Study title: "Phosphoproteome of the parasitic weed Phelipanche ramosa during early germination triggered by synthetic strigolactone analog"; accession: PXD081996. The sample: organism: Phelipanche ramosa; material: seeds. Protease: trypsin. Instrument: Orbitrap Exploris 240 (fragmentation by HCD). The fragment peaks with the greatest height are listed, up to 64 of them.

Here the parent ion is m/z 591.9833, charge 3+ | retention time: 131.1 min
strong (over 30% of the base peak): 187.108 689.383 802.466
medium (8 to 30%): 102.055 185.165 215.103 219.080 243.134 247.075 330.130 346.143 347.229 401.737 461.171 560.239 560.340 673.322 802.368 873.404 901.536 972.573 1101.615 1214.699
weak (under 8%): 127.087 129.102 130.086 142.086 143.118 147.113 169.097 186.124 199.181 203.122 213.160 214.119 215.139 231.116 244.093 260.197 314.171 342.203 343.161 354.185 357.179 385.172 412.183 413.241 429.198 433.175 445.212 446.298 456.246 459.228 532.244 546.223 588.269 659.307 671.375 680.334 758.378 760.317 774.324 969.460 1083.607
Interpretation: DVDMVIEAVIENVSLK (secure, 99%)
Mods: none; Elemental formula: C77H132N18O27S; Precursor mass error: +2.9 ppm; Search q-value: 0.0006; Observed mass: 1772.928 Da; Order not fixed by the main ion series: D1-V2
Labelled peaks: 147.113: y1 | 260.197: y2 | 347.229: y3 | 446.298: y4 | 560.340: y5 | 689.383: y6 | 802.466: y7 | 401.737: y7 2+ | 901.536: y8 | 972.573: y9 | 1101.615: y10 | 1214.699: y11 | 215.103: b2 | 330.130: b3 | 461.171: b4 | 560.239: b5 | 673.322: b6 | 802.368: b7 | 873.404: b8 | 129.102: y1-H2O | 130.086: y1-NH3 | 215.139: y4-NH3 2+ | 671.375: y6-H2O | 1083.607: y10-H2O | 187.108: a2 | 433.175: a4 | 532.244: a5 | 185.165: internal VI-CO | 186.124: internal NV-CO | 203.122: internal MV-CO | 213.160: internal VI | 214.119: internal NV | 219.080: internal DM-CO | 231.116: internal MV | 243.134: internal IE | 244.093: internal EN | 247.075: internal DM | 314.171: internal IEA | 342.203: internal VIE | 343.161: internal ENV | 346.143: internal VDM | 357.179: internal IEN | 413.241: internal VIEA | 445.212: internal VDMV | 456.246: internal VIEN | 459.228: internal DMVI | 102.055: Imm-E